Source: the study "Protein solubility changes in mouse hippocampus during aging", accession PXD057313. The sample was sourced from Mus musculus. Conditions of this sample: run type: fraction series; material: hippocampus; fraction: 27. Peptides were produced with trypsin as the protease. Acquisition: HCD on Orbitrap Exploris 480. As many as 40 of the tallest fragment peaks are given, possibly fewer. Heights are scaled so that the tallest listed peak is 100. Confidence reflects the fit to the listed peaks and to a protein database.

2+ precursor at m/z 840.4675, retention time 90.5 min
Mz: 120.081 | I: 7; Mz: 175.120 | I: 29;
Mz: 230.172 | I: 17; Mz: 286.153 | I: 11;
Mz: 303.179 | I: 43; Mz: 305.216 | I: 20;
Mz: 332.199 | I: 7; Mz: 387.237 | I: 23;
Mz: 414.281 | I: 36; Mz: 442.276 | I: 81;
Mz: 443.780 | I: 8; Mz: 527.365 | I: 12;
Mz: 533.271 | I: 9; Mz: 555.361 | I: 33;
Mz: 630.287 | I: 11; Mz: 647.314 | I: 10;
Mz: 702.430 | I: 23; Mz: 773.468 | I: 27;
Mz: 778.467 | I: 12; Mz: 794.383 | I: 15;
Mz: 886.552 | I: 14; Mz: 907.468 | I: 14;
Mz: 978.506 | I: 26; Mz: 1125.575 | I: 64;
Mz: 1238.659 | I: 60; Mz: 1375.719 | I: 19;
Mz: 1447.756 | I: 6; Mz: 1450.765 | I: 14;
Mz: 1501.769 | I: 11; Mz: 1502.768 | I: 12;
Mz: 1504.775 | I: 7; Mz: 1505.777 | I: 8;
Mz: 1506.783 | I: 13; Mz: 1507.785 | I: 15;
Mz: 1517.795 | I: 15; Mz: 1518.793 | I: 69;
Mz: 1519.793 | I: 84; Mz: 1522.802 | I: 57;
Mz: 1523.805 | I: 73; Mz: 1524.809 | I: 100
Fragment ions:
- y_1, 175.120
- y_2, 303.179
- y_4, 533.271
- y_5, 647.314
- y_6, 794.383
- y_7, 907.468
- y_8, 978.506
- y_9, 1125.575
- y_10, 1238.659
- b_1, 442.276
- b_2, 555.361
- b_3, 702.430
- b_4, 773.468
- b_5, 886.552
- b_5++, 443.780
- y_2-NH3, 286.153
- y_5-NH3, 630.287
- a_1, 414.281
- a_2, 527.365
- int IFA, 332.199
- imm F, 120.081
- cleaved tag, 305.216
Candidate: [TMTpro]-HIFALFNTEQR
Probability: 99%
PTMs: a TMTpro tag on the N-terminus; Elemental formula: C71[13C]7H119N19[15N]2O20; Error: +5.3 ppm; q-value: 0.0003; Protein: Dynamin-1 (Dnm1, P39053); Residues: 584-594